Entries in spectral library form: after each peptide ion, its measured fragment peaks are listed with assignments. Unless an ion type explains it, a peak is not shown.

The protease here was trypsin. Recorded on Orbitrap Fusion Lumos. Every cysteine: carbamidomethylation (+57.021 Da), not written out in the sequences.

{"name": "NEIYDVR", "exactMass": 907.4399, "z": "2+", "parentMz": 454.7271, "peaks": [[274.187, 100, "y2"], [552.276, 43, "y4"], [665.360, 40, "y5"], [216.098, 27, "a2"], [244.092, 24, "b2"], [389.213, 18, "y3"], [226.082, 12, "b2-H2O"], [175.119, 11, "y1"], [136.076, 10, "imm. Y"], [102.055, 7, "imm. E"], [357.175, 6, "b3"], [257.159, 4, "y2-NH3"], [794.408, 3, "y6"], [392.182, 2, "int. IYD"], [279.097, 2, "int. YD"], [776.391, 2, "y6-H2O"], [158.092, 2, "y1-NH3"], [535.251, 2, "y4-NH3"], [372.187, 2, "y3-NH3"], [227.066, 2, "b2-NH3"]]}
How sure: confident

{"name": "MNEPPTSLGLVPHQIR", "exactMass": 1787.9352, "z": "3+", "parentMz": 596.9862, "peaks": [[1414.813, 100, "y13"], [650.371, 79, "y5"], [919.545, 21, "y8"], [1317.767, 19, "y12"], [246.090, 18, "b2"], [749.440, 10, "y6"], [104.053, 9, "imm. M"], [1119.651, 8, "y10"], [1032.626, 6, "y9"], [110.071, 6, "imm. H"], [375.132, 6, "b3"], [229.063, 6, "b2-NH3"], [358.106, 5, "b3-NH3"], [553.309, 5, "y15+++"], [1220.706, 4, "y11"], [244.092, 4, "int. NE"], [1396.798, 3, "y13-H2O"], [862.527, 3, "y7"], [199.107, 3, "int. PT"], [175.118, 3, "y1"]]}
How sure: confident